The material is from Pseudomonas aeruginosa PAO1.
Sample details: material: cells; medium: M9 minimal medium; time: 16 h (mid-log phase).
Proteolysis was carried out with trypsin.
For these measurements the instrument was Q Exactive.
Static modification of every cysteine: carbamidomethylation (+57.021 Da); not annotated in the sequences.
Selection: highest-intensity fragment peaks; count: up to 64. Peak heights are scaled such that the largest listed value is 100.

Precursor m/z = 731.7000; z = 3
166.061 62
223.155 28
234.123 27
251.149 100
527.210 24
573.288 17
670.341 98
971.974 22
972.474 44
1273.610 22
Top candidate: IHPGDAADKNLYDLPPEEAK, probability 0.60
Ion assignments:
223.155  a(2)
251.149  b(2)
527.210  int. PGDAAD
573.288  y(5)
670.341  y(6)
971.974  y(18)++
972.474  y(18)++ iso1